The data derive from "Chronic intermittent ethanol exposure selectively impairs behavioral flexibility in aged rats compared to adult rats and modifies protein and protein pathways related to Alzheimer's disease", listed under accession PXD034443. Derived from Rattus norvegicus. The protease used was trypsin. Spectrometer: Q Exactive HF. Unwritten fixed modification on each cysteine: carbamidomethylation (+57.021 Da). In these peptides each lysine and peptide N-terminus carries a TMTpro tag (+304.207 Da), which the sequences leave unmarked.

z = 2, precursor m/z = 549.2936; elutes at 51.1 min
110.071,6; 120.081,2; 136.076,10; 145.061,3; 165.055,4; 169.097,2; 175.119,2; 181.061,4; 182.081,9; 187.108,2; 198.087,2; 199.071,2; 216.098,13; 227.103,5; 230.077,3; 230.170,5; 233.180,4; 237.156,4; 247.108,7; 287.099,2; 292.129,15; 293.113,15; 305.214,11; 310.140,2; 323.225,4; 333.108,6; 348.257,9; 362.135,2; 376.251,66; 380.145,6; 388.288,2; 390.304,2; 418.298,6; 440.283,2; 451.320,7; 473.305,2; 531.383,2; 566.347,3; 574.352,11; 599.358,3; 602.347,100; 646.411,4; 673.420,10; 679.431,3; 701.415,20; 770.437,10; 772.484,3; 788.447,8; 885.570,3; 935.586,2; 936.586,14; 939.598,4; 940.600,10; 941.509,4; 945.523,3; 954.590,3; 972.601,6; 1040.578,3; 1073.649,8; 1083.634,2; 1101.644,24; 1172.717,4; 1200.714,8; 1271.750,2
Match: APEVSQY
Confidence in the match: very high
Mods: only the fixed ones
Chemical formula: C43[13C]7H77N9[15N]2O16
Monoisotopic mass: 1096.5725 Da
Mass error: +0.1 ppm
Explained intensity: 62%
Protein: AP-2 complex subunit beta (Ap2b1, P62944)
Position in protein: 920-926
Neutral mass: 1096.573 Da
Order taken from the database: none
Fragment ions:
imm Y 136.08
internal VS-H2O 169.10
y(1) 182.08
internal VS 187.11
internal SQ-H2O 198.09
internal SQ 216.10
internal PE 227.10
y(2)-H2O 292.13
y(2)-NH3 293.11
tag ion 305.21
y(2) 310.14
a(1) 348.26
b(1) 376.25
y(3)-NH3 380.15
b(2) 473.31
a(3) 574.35
b(3) 602.35
a(4) 673.42
b(4) 701.42
b(5)-H2O 770.44
b(5) 788.45